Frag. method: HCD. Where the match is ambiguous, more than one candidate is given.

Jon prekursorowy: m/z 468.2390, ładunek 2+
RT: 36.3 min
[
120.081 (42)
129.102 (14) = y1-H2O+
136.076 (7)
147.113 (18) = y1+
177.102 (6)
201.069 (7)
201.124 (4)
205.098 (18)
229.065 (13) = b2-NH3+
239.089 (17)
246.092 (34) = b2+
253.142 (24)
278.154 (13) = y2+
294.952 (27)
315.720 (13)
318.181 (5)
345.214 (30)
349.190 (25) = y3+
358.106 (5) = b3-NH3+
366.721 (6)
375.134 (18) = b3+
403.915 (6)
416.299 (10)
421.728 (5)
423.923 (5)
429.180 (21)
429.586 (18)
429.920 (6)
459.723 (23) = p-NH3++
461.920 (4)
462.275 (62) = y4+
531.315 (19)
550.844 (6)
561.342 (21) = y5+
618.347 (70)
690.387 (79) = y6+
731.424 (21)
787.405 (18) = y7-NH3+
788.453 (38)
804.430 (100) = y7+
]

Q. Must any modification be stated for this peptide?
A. The answer is no.

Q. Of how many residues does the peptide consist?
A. Residues: 8.

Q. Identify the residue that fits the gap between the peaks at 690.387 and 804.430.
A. Taking the difference yields 114.043, in agreement with asparagine (N), residue mass 114.043.

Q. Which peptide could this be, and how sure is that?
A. {"MNEVLAMK": "99%"}

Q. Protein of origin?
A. Ankyrin repeat and MYND domain-containing protein 2 (ANKMY2, Q8IV38), residues 214 to 221.

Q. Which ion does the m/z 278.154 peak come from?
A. The ion at m/z 278.154 is y2+, corresponding to the last 2 residues (MK), charge 1+.

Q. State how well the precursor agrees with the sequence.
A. The theoretical value, m/z 468.2381, yields a relative error of +2.0 ppm.

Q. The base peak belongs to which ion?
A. m/z: 804.430 | Ion: y7+ | Description: the last 7 residues (NEVLAMK), charge 1+